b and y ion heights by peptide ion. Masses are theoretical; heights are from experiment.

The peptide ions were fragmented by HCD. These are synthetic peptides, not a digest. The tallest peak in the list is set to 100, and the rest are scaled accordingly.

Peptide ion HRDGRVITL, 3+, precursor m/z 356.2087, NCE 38
	132.102/14 "y1"
	147.587/3 "b2^2"
	205.101/2 "b3^2"
	233.150/4 "y2"
	233.611/1 "b4^2"
	294.167/3 "b2"
	311.662/100 "b5^2"
	361.196/15 "b6^2"
	409.194/6 "b3"
	417.738/4 "b7^2"
	466.216/3 "b4"
	721.385/2 "b6"

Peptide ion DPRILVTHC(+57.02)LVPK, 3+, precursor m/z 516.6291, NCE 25
	147.113/24 "y1"
	244.166/65 "y2"
	343.234/10 "y3"
	377.207/21 "y6^2"
	427.731/12 "y7^2"
	456.318/5 "y4"
	466.769/5 "b8^2"
	546.785/7 "b9^2"
	595.356/100 "b5"
	603.327/29 "b10^2"
	616.349/22 "y5"
	652.861/55 "b11^2"
	694.425/5 "b6"
	753.408/9 "y6"
	795.472/4 "b7"
	854.455/6 "y7"

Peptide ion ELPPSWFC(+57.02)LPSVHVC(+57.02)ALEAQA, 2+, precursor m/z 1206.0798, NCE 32
	218.114/9 "y2"
	243.134/22 "b2"
	289.151/5 "y3"
	340.187/9 "b3"
	418.193/3 "y4"
	641.316/3 "y12^2"
	762.345/7 "y7"
	857.419/7 "b7"
	861.413/10 "y8"
	940.945/97 "b16^2"
	998.472/19 "y9"
	1017.450/7 "b8"
	1036.490/4 "y18^2"
	1085.016/100 "y19^2"
	1097.527/3 "b19^2"
	1097.541/3 "y10"
	1130.534/6 "b9"
	1281.626/45 "y12"
	1394.710/11 "y13"
	1554.740/10 "y14"
	1701.809/13 "y15"
	1887.888/4 "y16"
	1993.966/3 "b17"